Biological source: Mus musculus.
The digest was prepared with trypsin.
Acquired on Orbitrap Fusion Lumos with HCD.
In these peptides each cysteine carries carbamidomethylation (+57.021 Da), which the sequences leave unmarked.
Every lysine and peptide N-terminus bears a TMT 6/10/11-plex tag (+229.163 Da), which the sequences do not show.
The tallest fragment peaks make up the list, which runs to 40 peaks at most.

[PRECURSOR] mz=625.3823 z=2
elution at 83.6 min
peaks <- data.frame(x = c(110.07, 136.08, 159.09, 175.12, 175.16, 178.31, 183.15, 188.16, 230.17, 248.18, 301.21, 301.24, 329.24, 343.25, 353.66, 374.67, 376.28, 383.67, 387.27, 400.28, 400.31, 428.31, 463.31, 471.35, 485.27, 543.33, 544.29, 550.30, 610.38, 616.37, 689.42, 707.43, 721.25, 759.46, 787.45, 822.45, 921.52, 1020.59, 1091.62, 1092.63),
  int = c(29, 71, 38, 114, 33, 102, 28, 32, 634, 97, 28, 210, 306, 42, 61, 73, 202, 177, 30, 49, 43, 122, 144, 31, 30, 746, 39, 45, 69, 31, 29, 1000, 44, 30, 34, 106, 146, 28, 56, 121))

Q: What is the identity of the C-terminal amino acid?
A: Lysine (K)

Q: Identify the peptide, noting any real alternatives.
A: VVDPFSK
Chance of being right: 0.99
Other possibilities: nothing close

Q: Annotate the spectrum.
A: 230.17 is intact tag, 301.24 is a1, 329.24 is b1, 376.28 is y1, 400.31 is a2, 428.31 is b2, 463.31 is y2, 543.33 is b3, 610.38 is y3, 689.42 is y4-H2O, 707.43 is y4, 759.46 is a5, 787.45 is b5, 822.45 is y5, 921.52 is y6

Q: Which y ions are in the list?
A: y1, y2, y3, y4, y5 and y6.

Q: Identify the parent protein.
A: Small ribosomal subunit protein eS1 (Rps3a, P97351), residues 21 to 27; it is shared, with other genes numbering 1.

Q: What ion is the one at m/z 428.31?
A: The signal at m/z 428.31 corresponds to b2, namely the first 2 residues (VV), charge 1+.